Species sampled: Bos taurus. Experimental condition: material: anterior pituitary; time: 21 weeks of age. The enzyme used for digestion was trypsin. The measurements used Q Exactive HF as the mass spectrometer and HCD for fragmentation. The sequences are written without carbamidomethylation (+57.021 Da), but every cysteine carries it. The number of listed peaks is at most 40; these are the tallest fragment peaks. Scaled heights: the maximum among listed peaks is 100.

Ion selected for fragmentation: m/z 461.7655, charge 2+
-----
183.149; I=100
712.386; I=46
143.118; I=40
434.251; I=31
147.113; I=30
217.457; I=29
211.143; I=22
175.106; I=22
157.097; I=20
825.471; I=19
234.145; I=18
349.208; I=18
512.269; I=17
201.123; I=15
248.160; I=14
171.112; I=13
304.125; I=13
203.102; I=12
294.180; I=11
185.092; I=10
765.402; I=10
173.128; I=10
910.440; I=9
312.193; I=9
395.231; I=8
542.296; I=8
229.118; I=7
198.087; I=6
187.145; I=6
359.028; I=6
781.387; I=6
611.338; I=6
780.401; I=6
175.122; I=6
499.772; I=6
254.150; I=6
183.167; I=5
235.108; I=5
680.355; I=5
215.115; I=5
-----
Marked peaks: 183.149: a2 | 712.386: y6 | 147.113: y1 | 211.143: b2 | 175.106: internal TT-CO | 825.471: y7 | 349.208: y3 | 512.269: y4 | 201.123: internal TV | 248.160: y2 | 203.102: internal TT | 294.180: b3-H2O | 185.092: internal TT-H2O | 173.128: internal TV-CO | 312.193: b3 | 611.338: y5
Candidate: PITVYTTK, near certain
Modified residues: none
Chemical formula: C43H71N9O13
Mass error: -0.7 ppm
Intensity explained: 57%
Bonds covered: 7 of 7
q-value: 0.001
Measured neutral mass: 921.516 Da
Stretches of unproven order: none